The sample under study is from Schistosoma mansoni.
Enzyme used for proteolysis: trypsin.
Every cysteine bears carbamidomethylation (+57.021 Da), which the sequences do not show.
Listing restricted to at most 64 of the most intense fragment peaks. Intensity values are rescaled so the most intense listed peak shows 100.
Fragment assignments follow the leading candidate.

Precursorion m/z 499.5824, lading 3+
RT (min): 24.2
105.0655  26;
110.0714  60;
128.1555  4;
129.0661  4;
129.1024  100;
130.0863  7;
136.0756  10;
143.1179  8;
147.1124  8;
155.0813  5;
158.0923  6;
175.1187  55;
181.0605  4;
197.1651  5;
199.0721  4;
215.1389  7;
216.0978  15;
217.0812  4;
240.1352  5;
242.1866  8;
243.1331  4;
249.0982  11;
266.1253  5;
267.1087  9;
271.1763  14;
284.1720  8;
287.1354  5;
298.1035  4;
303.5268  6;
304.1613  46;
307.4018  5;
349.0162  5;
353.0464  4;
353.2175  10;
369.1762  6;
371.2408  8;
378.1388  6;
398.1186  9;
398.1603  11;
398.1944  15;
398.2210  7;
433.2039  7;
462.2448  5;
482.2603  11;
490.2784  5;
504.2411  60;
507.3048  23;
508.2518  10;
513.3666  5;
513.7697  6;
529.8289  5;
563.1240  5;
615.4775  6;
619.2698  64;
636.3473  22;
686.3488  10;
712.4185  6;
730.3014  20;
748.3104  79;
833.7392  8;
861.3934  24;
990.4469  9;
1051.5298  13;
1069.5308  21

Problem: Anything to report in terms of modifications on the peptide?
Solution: Nope.

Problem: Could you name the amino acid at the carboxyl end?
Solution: Arginine, i.e. R.

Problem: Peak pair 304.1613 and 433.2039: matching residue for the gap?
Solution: Difference 129.0426, in line with glutamate (E) (residue mass 129.0426).

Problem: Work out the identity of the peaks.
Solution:
* 110.0714 = imm(H)
* 158.0923 = y(1)-NH3
* 175.1187 = y(1)
* 215.1389 = int. EI-CO
* 242.1866 = b(2)
* 243.1331 = int. EI
* 249.0982 = int. HE-H2O
* 266.1253 = int. QH
* 267.1087 = int. HE
* 287.1354 = y(2)-NH3
* 304.1613 = y(2)
* 353.2175 = b(3)-NH3
* 433.2039 = y(3)
* 490.2784 = b(4)-NH3
* 504.2411 = y(4)
* 507.3048 = b(4)
* 508.2518 = int. IQHE
* 619.2698 = y(5)
* 636.3473 = b(5)
* 730.3014 = y(6)-H2O
* 748.3104 = y(6)
* 861.3934 = y(7)
* 990.4469 = y(8)

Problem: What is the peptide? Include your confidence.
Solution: KIQHEIEDAEER
Certainty: 0.99
Also possible: none